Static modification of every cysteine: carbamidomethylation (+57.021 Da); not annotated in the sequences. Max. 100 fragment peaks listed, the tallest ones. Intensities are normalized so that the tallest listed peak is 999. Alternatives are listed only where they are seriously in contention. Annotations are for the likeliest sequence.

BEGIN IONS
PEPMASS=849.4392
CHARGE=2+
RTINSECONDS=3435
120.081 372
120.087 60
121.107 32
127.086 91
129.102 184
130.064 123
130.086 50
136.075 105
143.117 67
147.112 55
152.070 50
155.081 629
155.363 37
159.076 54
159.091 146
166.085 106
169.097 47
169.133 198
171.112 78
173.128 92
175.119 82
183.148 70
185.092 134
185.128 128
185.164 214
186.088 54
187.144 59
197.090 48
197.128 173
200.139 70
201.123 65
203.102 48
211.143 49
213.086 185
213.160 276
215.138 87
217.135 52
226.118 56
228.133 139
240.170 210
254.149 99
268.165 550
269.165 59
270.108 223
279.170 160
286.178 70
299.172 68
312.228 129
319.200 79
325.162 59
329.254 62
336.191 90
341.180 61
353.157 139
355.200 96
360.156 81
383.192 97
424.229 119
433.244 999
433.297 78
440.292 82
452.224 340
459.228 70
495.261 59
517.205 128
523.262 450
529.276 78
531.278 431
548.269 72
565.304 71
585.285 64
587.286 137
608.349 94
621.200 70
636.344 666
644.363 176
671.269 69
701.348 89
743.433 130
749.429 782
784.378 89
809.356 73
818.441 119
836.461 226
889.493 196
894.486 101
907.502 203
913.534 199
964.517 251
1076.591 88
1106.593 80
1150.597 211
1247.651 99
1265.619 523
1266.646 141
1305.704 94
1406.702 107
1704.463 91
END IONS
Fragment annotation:
ion	m/z
y1	166.085
y2	279.170
y3	336.191
y4	433.244
y5	548.269
b4	353.157
b5	452.224
b6	523.262
b7	636.344
b8	749.429
b9	836.461
b10	907.502
b11	964.517
b12	1150.597
b13	1265.619
b9-H2O	818.441
b10-H2O	889.493
b15-H2O^2	701.348
a4	325.162
a5	424.229
a7	608.349
internal PG-CO	127.086
internal VA-CO	143.117
internal PG	155.081
internal SA	159.076
internal VA	171.112
internal IS-CO	173.128
internal DP-CO	185.092
internal AL	185.128
internal IS	201.123
internal DP	213.086
internal PGL	268.165
internal DPG	270.108
internal DPGL	383.192
Imm-F	120.081
Imm-W	159.091
Peptide call: AGSHVALISAGWDPGLF
P(correct): 99%
Molecular formula: C79H116N20O22
Calculated mass: 1696.8573 Da
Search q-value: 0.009
Source protein: Meso-diaminopimelate D-dehydrogenase (HMP0721_2253, E6MJR8)
Location: 112-128
Organism: Pseudoramibacter alactolyticus
Neutral mass: 1696.864 Da
Termini: one end was not made by the enzyme

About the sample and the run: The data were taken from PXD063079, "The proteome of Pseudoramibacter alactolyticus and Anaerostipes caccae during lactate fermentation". Organisms in this study: Anaerostipes caccae and Pseudoramibacter alactolyticus. Sample details: material: cells; time: mid-exponential phase. Proteins were cut into peptides with trypsin. Acquisition: HCD on Q Exactive.